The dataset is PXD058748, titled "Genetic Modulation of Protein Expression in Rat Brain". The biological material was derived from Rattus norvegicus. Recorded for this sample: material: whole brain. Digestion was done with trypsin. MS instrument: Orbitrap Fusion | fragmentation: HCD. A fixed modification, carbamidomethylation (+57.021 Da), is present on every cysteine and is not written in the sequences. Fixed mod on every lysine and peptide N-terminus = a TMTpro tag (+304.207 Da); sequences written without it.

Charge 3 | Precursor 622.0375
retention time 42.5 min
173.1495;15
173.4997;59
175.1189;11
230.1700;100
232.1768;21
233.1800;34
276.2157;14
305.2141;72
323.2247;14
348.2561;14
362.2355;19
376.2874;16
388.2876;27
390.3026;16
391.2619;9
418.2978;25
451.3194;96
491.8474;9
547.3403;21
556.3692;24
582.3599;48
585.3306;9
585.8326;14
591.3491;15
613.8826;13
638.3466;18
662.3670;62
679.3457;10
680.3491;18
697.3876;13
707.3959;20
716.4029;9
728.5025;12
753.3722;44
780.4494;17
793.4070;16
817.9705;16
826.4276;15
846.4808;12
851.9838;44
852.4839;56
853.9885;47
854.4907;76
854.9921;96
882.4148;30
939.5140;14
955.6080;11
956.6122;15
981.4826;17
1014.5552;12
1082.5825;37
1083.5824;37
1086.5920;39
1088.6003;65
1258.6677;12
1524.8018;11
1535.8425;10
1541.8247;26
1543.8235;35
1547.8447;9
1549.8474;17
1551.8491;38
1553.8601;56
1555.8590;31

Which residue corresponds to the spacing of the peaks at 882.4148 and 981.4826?
The step is 99.0678; valine (V) has residue mass 99.0684 and matches it.

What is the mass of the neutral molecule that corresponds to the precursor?
1863.091 Da, found by subtracting 1.00728 from the m/z and multiplying the difference by 3.

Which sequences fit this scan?
GFEDEVKK (0.99)

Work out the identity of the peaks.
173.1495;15 none
173.4997;59 none
175.1189;11 none
230.1700;100 none
232.1768;21 none
233.1800;34 none
276.2157;14 none
305.2141;72 intact tag
323.2247;14 none
348.2561;14 none
362.2355;19 b1
376.2874;16 none
388.2876;27 none
390.3026;16 none
391.2619;9 none
418.2978;25 none
451.3194;96 y1
491.8474;9 y3++
547.3403;21 none
556.3692;24 y4++
582.3599;48 none
585.3306;9 none
585.8326;14 none
591.3491;15 none
613.8826;13 y5++
638.3466;18 b3
662.3670;62 none
679.3457;10 none
680.3491;18 none
697.3876;13 none
707.3959;20 b7++
716.4029;9 none
728.5025;12 none
753.3722;44 b4
780.4494;17 none
793.4070;16 none
817.9705;16 none
826.4276;15 none
846.4808;12 none
851.9838;44 none
852.4839;56 none
853.9885;47 none
854.4907;76 none
854.9921;96 none
882.4148;30 b5
939.5140;14 none
955.6080;11 none
956.6122;15 none
981.4826;17 b6
1014.5552;12 none
1082.5825;37 none
1083.5824;37 none
1086.5920;39 none
1088.6003;65 none
1258.6677;12 none
1524.8018;11 none
1535.8425;10 none
1541.8247;26 none
1543.8235;35 none
1547.8447;9 none
1549.8474;17 none
1551.8491;38 none
1553.8601;56 none
1555.8590;31 none

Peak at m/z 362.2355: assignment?
m/z 362.2355 is identified as b1, representing the first residue (G), charge 1+.